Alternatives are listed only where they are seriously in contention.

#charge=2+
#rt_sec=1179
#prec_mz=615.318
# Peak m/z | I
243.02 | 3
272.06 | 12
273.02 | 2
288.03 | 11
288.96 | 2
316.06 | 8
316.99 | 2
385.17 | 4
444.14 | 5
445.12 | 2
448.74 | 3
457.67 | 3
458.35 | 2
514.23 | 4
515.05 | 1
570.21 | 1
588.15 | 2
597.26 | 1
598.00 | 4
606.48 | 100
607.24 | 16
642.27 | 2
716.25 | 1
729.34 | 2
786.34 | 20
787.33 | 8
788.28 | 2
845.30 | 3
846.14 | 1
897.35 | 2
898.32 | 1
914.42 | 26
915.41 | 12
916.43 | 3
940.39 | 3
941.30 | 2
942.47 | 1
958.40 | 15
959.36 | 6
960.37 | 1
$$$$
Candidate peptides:
* CAIIIQSYYR (35%)
* ENASEGKGPGKR (5%)
Different peptides fit this precursor.
Explained peaks for the leading candidate: 288.03 b3 | 514.23 b5 | 515.05 b5 iso1 | 606.48 p-H2O++ | 642.27 b6 | 729.34 b7

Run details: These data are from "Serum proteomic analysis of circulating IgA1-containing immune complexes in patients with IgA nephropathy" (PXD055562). Source organism: Homo sapiens. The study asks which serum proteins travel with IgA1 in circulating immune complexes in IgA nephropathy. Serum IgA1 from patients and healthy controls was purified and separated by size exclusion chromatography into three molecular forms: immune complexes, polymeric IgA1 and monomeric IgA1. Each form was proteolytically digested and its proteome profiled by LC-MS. Recorded for this sample: material: blood serum; extract: polymeric IgA1 fraction. The digesting enzyme was trypsin. MS instrument: LTQ Orbitrap Velos. Low-resolution MS/MS; allow 0.5 m/z on fragment masses.